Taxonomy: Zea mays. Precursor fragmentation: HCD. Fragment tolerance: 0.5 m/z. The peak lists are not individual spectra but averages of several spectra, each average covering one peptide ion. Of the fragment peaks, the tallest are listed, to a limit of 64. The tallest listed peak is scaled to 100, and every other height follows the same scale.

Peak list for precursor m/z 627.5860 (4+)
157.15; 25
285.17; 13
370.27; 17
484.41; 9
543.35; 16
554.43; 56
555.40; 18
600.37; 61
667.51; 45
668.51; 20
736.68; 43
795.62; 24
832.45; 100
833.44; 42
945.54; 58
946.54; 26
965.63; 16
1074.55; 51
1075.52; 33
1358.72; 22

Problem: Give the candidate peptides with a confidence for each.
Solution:
1. KPSVAAIQGLALGGGLELTMGC(+57.02)HAR: very high

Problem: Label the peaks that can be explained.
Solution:
- y1-H2O or b3++, 157.15
- a3, 285.17
- y4, 543.35
- b6, 554.43
- b6 isotope, 555.40
- y5, 600.37
- b7, 667.51
- b7 isotope, 668.51
- y14++, 736.68
- b8, 795.62
- y7, 832.45
- y7 isotope, 833.44
- y8, 945.54
- y8 isotope, 946.54
- b10, 965.63
- y9, 1074.55
- y9 isotope, 1075.52
- y13, 1358.72

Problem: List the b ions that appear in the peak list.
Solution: b6, b7, b8 and b10.

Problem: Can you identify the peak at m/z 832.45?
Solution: The peak at m/z 832.45 is assigned to y7, which represents the last 7 residues (TMGCHAR), charge 1+.